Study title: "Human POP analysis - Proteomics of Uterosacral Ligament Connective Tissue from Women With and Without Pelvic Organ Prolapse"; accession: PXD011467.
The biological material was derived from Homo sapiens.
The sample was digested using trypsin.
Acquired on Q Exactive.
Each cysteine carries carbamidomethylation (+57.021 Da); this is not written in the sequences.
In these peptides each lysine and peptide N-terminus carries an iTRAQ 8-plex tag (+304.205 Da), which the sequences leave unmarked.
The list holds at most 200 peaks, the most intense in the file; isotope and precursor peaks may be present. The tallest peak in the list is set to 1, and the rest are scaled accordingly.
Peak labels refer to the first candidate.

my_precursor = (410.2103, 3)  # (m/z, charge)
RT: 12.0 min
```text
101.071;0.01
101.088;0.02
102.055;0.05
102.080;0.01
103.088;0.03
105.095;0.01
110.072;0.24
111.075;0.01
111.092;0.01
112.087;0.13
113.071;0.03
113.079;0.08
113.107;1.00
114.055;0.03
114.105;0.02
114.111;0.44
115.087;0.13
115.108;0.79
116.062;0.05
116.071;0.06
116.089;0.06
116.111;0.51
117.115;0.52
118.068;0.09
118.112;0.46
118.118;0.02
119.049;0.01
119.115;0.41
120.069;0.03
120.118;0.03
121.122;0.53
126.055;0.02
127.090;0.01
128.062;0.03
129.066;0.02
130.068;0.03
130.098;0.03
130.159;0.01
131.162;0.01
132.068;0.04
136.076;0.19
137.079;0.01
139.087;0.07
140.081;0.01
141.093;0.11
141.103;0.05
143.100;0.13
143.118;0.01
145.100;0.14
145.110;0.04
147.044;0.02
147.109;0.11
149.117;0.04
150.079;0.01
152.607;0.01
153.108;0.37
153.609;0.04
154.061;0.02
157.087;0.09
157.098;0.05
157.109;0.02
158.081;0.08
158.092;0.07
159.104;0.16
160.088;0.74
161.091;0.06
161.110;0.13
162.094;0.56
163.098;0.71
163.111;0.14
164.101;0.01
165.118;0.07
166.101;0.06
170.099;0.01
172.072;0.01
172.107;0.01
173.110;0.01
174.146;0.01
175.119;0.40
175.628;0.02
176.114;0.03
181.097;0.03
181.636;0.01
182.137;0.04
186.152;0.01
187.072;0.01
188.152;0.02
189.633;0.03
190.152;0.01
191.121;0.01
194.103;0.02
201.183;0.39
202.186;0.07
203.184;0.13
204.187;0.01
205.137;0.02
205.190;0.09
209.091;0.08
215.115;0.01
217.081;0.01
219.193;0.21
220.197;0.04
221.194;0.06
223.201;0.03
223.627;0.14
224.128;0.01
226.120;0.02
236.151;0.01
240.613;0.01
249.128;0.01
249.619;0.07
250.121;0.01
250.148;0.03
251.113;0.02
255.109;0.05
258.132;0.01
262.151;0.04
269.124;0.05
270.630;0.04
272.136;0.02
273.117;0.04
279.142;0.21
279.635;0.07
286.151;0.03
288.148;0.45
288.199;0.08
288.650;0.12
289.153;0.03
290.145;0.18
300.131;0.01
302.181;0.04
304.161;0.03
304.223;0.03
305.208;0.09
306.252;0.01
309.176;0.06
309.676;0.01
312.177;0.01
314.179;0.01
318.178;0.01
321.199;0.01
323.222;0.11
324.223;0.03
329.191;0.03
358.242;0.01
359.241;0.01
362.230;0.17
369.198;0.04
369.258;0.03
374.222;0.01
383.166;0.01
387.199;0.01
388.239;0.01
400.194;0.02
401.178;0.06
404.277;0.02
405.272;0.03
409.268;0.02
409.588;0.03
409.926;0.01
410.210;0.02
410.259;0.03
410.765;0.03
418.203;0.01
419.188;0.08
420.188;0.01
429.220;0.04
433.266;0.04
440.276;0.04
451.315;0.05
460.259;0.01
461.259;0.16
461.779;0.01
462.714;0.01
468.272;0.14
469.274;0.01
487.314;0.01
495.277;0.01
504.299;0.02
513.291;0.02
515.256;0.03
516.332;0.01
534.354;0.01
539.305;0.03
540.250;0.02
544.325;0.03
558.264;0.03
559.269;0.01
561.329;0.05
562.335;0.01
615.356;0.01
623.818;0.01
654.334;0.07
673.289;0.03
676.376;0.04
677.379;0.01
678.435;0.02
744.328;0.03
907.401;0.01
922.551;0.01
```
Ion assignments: 175.119 -> y1; 290.145 -> y2; 223.627 -> y3^2; 288.148 -> y4^2; 468.272 -> b1; 539.305 -> b2; 654.334 -> b3; 157.109 -> y1-H2O; 158.092 -> y1-NH3; 272.136 -> y2-H2O; 273.117 -> y2-NH3; 429.220 -> y3-NH3; 215.115 -> y3-NH3^2; 558.264 -> y4-NH3; 279.142 -> y4-H2O^2; 279.635 -> y4-NH3^2; 673.289 -> y5-NH3; 744.328 -> y6-NH3; 440.276 -> a1; 410.210 -> precursor^3; 383.166 -> int DER-H2O; 401.178 -> int DER; 102.055 -> Imm-E; 112.087 -> Imm-R-NH3; 136.076 -> Imm-Y; 113.107 -> reporter ion; 114.105 -> reporter ion; 114.111 -> reporter ion; 115.108 -> reporter ion; 116.111 -> reporter ion; 117.115 -> reporter ion; 118.112 -> reporter ion; 118.118 -> reporter ion; 119.115 -> reporter ion; 120.118 -> reporter ion; 121.122 -> reporter ion; 137.079 -> Imm-Y M+1; 224.128 -> y3^2 M+1; 288.650 -> y4^2 M+1; 289.153 -> y4^2 M+2; 469.274 -> b1 M+1; 559.269 -> y4-NH3 M+1
Shortlist:
1) YADERDR, 99%
PTMs: only the fixed ones | Mass error: -4.9 ppm | Bond coverage: 6 of 6 | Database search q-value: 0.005 | Taxon: Homo sapiens | Residues the ladder does not order: none